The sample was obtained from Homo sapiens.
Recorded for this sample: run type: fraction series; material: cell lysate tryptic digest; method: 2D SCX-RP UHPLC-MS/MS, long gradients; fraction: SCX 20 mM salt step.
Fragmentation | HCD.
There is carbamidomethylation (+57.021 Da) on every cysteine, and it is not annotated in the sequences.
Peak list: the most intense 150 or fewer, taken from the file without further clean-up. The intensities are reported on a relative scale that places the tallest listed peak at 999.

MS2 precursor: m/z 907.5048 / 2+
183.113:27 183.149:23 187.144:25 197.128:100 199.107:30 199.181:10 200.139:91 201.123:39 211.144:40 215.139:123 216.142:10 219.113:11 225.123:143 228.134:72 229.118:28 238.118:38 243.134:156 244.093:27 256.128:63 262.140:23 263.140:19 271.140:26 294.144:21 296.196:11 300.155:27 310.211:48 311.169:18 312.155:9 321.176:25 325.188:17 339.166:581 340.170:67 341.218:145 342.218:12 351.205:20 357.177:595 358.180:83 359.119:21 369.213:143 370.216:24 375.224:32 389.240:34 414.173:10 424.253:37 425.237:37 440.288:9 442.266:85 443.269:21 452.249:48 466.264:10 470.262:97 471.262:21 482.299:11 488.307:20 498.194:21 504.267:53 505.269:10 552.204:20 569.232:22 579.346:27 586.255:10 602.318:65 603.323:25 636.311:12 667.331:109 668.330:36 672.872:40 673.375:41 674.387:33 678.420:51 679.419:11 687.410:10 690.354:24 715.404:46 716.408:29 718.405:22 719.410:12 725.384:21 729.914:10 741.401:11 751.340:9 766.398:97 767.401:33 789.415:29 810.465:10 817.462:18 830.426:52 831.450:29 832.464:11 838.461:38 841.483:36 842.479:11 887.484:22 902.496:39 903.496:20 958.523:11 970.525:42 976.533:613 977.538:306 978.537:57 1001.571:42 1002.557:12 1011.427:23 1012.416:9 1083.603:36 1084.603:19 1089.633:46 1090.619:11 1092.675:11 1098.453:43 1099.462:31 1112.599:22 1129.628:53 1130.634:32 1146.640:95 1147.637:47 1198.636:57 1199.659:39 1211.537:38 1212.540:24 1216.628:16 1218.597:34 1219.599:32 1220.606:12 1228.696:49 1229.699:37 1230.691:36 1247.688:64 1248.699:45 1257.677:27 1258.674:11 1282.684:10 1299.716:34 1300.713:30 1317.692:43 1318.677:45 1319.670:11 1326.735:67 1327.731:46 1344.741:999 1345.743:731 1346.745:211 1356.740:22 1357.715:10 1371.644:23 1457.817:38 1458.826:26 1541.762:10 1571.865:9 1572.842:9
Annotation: y2+ at 262.140 | y3+ at 375.224 | y4+ at 504.267 | y5+ at 667.331 | y6+ at 766.398 | y8+ at 976.533 | y10+ at 1146.640 | y11+ at 1247.688 | y12+ at 1344.741 | y12++ at 672.872 | y13+ at 1457.817 | y14+ at 1571.865 | b2+ at 243.134 | b3+ at 357.177 | b4+ at 470.262 | b7+ at 725.384 | b8+ at 838.461 | y8-H2O+ at 958.523 | y12-H2O+ at 1326.735 | b2-H2O+ at 225.123 | b3-H2O+ at 339.166 | b4-H2O+ at 452.249 | a2+ at 215.139 | a4+ at 442.266 | int LP-CO at 183.149 | int PT at 199.107 | int LN-CO at 200.139 | int LN[Deamidated]-CO at 201.123 | int LP at 211.144 | int LN at 228.134 | int LN[Deamidated] at 229.118 | int PTG-H2O at 238.118 | int PTG at 256.128 | int VY at 263.140 | int PIV at 310.211 | int NLP at 325.188 | int LNL at 341.218 | int LPTG at 369.213 | int PTGIP at 466.264 | int IVYE at 505.269 | int PTGIPI at 579.346 | int PIVYE at 602.318 | int PIVYEL at 715.404 | a2+ iso1 at 216.142 | b3-H2O+ iso1 at 340.170 | int LNL iso1 at 342.218 | b3+ iso1 at 358.180 | int LPTG iso1 at 370.216 | a4+ iso1 at 443.269 | b4+ iso1 at 471.262 | int PIVYE iso1 at 603.323 | y5+ iso1 at 668.330 | y12++ iso1 at 673.375 | int PIVYEL iso1 at 716.408 | y6+ iso1 at 767.401 | y8+ iso1 at 977.538 | y8+ iso2 at 978.537 | y10+ iso1 at 1147.637 | y11+ iso1 at 1248.699 | y12-H2O+ iso1 at 1327.731 | y12+ iso1 at 1345.743 | y12+ iso2 at 1346.745 | y13+ iso1 at 1458.826
Shortlist:
* ELNLPTGIPIVYELN[Deamidated]K, secure
Modifications: deamidation on N15; Formula: C84H136N18O26; Monoisotopic mass: 1812.9873 Da; Matched intensity: 76%; Cleavages seen: 12 of 15; From protein: Phosphoglycerate mutase 2 (PGAM2, P15259); Protein positions: 207-222; Taxon: Homo sapiens; Observed mass: 1812.995 Da